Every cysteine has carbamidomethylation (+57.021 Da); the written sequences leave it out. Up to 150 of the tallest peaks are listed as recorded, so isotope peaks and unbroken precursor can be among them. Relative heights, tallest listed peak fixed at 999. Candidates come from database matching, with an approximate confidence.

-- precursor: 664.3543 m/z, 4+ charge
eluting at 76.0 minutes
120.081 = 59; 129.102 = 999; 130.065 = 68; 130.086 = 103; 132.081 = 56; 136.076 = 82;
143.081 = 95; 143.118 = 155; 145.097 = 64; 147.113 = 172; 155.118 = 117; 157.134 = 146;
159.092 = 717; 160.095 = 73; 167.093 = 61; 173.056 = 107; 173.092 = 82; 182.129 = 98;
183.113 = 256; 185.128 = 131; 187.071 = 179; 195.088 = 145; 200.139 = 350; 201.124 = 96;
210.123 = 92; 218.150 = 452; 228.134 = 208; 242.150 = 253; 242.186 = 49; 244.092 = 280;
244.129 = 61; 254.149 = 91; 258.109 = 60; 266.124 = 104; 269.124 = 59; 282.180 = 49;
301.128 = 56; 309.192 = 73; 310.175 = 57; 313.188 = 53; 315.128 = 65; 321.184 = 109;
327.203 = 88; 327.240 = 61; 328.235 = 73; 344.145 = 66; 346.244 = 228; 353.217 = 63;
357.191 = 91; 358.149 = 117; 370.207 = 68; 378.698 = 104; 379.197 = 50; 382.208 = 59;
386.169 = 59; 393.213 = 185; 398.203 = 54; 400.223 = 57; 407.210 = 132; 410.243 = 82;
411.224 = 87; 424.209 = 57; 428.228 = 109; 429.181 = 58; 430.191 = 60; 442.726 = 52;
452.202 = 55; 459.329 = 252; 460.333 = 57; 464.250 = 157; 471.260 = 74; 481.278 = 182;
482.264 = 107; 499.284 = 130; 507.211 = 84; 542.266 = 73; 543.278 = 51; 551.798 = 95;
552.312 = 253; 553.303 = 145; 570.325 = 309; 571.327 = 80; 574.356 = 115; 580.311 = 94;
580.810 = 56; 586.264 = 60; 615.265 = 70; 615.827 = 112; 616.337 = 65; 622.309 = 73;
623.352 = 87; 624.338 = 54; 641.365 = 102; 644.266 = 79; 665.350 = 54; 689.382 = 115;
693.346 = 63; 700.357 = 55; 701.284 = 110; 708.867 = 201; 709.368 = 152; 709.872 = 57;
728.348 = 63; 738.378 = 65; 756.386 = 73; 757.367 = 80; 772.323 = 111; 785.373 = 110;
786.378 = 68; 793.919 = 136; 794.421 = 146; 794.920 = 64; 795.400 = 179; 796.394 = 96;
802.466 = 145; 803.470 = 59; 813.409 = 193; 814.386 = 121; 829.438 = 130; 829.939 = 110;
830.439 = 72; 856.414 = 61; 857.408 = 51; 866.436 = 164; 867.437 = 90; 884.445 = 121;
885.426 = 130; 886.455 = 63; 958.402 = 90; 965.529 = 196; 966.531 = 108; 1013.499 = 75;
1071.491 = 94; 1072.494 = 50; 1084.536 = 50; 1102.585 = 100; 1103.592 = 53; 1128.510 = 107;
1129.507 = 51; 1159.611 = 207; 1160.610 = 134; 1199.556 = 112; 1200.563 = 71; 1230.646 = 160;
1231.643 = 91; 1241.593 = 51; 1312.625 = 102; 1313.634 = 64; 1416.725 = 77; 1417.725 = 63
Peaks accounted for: 147.113 y1 | 218.150 y2 | 346.244 y3 | 459.329 y4 | 574.356 y5 | 689.382 y6 | 802.466 y7 | 965.529 y8 | 1102.585 y9 | 551.798 y9^2 | 1159.611 y10 | 580.311 y10^2 | 1230.646 y11 | 615.827 y11^2 | 1416.725 y12 | 708.867 y12^2 | 793.919 y14^2 | 829.438 y15^2 | 228.134 b2 | 327.203 b3 | 499.284 b5 | 570.325 b6 | 641.365 b7 | 756.386 b8 | 813.409 b9 | 884.445 b10 | 129.102 y1-H2O | 130.086 y1-NH3 | 201.124 y2-NH3 | 328.235 y3-H2O | 700.357 y12-NH3^2 | 210.123 b2-H2O | 309.192 b3-H2O | 310.175 b3-NH3 | 410.243 b4-H2O | 411.224 b4-NH3 | 481.278 b5-H2O | 482.264 b5-NH3 | 552.312 b6-H2O | 623.352 b7-H2O | 624.338 b7-NH3 | 738.378 b8-H2O | 795.400 b9-H2O | 866.436 b10-H2O | 200.139 a2 | 143.081 internal-AA | 145.097 internal-TA-CO | 157.134 internal-AL-CO | 167.093 internal-GH-CO | 173.056 internal-DG | 173.092 internal-TA | 185.128 internal-AL | 187.071 internal-AD | 195.088 internal-GH | 242.150 internal-GAL | 242.186 internal-IK | 244.092 internal-ADG | 244.129 internal-TAA | 258.109 internal-AAD | 266.124 internal-AGH | 301.128 internal-HY | 313.188 internal-GALA | 315.128 internal-AADG | 344.145 internal-IDD | 357.191 internal-GIW | 358.149 internal-GHY | 428.228 internal-AGIW | 452.202 internal-WAGH | 507.211 internal-YIDD | 136.076 imm(Y) | 159.092 imm(W) | 160.095 imm(W) 13C | 460.333 y4 13C | 571.327 b6 13C | 580.810 y10^2 13C | 709.368 y12^2 13C | 709.872 y12^2 13C2 | 794.421 y14^2 13C | 794.920 y14^2 13C2 | 803.470 y7 13C | 829.939 y15^2 13C | 830.439 y15^2 13C2 | 867.437 b10-H2O 13C | 966.531 y8 13C | 1103.592 y9 13C | 1160.610 y10 13C | 1231.643 y11 13C | 1417.725 y12 13C
Sequence: QVVTAAADGALAGIWAGHYIDDIKAK
Estimated probability: 0.99
PTMs: none; Precursor error: +0.6 ppm; Intensity explained: 70%; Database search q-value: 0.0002; Protein: Thioredoxin reductase (trxB, Q73PQ4); Position in protein: 287-312; Organism: Treponema denticola

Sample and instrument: Organism of origin: Treponema denticola ATCC 35405. The protein sample was treated with trypsin for digestion. Spectrometer: Q Exactive.